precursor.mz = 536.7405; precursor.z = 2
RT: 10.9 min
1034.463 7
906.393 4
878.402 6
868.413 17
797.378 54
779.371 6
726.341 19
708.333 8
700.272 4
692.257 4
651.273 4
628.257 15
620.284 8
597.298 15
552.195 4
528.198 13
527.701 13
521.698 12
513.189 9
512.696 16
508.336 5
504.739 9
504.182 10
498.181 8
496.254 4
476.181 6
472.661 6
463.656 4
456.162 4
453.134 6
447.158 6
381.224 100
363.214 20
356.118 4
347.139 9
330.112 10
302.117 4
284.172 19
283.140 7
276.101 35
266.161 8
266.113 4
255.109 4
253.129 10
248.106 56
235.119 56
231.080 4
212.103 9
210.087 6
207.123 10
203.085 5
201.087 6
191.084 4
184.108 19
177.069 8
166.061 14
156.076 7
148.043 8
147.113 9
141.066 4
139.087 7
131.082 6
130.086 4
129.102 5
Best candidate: [Carbamidomethyl]-M[Oxidation]AAETDPHK
Assignment confidence: 0.90
Not ruled out: none
Calculated monoisotopic mass: 1071.4655 Da
Cleavages seen: 8 of 8
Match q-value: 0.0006
Observed mass: 1071.466 Da
Order taken from the database: none
Explained peaks: 129.10 y(1)-H2O, 130.09 y(1)-NH3, 147.11 y(1), 177.07 a(1), 201.09 AE internal, 207.12 PH-CO internal, 212.10 b(2)-CH4SO, 235.12 PH internal, 248.11 a(2), 266.16 y(2)-H2O, 276.10 b(2), 283.14 b(3)-CH4SO, 284.17 y(2), 347.14 b(3), 363.21 y(3)-H2O, 381.22 y(3), 476.18 b(4), 496.25 y(4), 504.74 precursor-CH4SO^2, 597.30 y(5), 628.26 b(6)-CH4SO, 692.26 b(6), 708.33 y(6)-H2O, 726.34 y(6), 779.37 y(7)-H2O, 797.38 y(7), 868.41 y(8)

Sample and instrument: The protease used was trypsin. The spectra come from Orbitrap Exploris 480, and fragmentation was by HCD.